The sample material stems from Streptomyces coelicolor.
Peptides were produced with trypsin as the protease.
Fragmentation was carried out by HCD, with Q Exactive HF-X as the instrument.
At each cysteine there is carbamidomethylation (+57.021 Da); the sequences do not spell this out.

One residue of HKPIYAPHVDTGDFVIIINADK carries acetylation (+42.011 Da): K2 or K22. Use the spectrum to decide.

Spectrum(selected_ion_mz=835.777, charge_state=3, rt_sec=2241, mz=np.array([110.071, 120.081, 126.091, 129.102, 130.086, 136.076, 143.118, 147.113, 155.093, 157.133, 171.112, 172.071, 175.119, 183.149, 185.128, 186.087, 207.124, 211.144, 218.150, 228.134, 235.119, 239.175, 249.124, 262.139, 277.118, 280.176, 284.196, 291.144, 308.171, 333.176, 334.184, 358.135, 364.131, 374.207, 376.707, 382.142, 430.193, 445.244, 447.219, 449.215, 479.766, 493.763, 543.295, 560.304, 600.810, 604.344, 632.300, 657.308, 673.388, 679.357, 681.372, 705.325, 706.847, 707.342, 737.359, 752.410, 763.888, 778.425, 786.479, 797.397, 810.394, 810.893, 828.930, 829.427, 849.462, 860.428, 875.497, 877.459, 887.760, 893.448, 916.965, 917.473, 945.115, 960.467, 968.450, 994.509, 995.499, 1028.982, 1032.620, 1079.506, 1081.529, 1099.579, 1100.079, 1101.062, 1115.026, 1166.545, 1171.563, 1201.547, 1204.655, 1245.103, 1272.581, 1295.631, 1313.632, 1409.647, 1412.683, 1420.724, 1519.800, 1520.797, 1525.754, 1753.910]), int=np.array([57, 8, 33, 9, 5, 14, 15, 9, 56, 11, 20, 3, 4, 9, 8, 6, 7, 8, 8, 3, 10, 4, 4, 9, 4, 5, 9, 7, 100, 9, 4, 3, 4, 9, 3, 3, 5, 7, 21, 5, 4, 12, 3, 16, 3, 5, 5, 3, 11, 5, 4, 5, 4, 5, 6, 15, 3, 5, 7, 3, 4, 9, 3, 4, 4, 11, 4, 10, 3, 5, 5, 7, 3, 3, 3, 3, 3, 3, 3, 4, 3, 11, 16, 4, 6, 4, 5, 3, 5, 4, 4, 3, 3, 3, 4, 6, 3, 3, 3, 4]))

Site = K2; peptide = HK(ac)PIYAPHVDTGDFVIIINADK. b2 at 308.171, y4 at 447.219 and y5 at 560.304 can be explained by K2 but not by K22.

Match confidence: 99%
What each peak is:
ion	m/z
b2	308.17
H immonium	110.07
K(ac)-NH3 immonium	126.09
y4	447.22
y5	560.30
y20++ iso1	1100.08
K(ac) immonium	143.12
b6	752.41
Y immonium	136.08
b8++	493.76
b15++	860.43
y6	673.39
y20++	1099.58
internal-PH	235.12
y16++	877.46
y1	147.11
y3	333.18
y1-H2O	129.10
internal-PIY	374.21
b14++	810.89
y2	262.14
internal-PI-CO	183.15
internal-PI	211.14
F immonium	120.08
internal-PH-CO	207.12
internal-PIYA	445.24
b16++ iso1	917.47
b2-NH3	291.14
y13	1420.72
internal-NA	186.09
b13++	737.36
internal-PIYAPH	679.36
y1-NH3	130.09
b16++	916.97
y11	1204.66
internal-PHVD	449.22
y4-NH3	430.19
a2	280.18
b5	681.37
b7	849.46
internal-PHV	334.18
y15++ iso1	829.43
y16	1753.91
internal-IN	228.13
y14 iso1	1520.80
b6++	376.71
y14	1519.80
y15++	828.93
y18++	994.51
b10++	600.81
b9++	543.30